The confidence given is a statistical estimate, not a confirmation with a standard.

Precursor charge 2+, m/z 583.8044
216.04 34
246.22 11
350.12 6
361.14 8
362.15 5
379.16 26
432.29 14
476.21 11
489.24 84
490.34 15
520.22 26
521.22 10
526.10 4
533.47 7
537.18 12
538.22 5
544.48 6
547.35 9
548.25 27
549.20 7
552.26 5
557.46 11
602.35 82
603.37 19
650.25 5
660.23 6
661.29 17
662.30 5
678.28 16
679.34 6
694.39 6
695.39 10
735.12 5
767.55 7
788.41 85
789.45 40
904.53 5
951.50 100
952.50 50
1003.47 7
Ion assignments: y2+ (246.22), y3+ (432.29), y4+ (489.24), y5+ (602.35), y6+ (788.41), y7+ (951.50), y7++ (476.21), y8++ (533.47), b2+ (216.04), b3+ (379.16), b5+ (678.28), b3-H2O+ (361.14), b4-H2O+ (547.35), b4-NH3+ (548.25), b5-H2O+ (660.23), b5-NH3+ (661.29), b7-NH3+ (904.53), b8-NH3+ (1003.47), a5+ (650.25), y4+ M+1 (490.34), b4-NH3+ M+1 (549.20), y5+ M+1 (603.37), b5-NH3+ M+1 (662.30), b5+ M+1 (679.34), y6+ M+1 (789.45), y7+ M+1 (952.50)
Match: TNYWIGWVK (99%)
Mods: none; Chemical formula: C58H79N13O13; Calculated mass: 1165.5920 Da; Precursor error: +1.9 ppm; Matched intensity: 85%; Cleavages seen: 7 of 8; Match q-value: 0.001; Neutral mass: 1165.594 Da; Cleavage: one end was not made by the enzyme; Order not shown by the fragments: V8-K9

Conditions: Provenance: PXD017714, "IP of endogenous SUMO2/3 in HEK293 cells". Sample from Homo sapiens. Conditions of this sample: strain: HEK293 Flp-In T-REx; material: cells; genotype: tetracycline-inducible BirA*-glucocorticoid receptor (wild type GR); treatment: vehicle (ethanol); time: 2 h; temperature: 37 °C (no heat shock); extract: SUMO2/3 immunoprecipitation. The digest was prepared with trypsin. Note that the data were acquired on LTQ Orbitrap Elite with CID fragmentation. Low-resolution MS/MS; allow 0.5 m/z on fragment masses.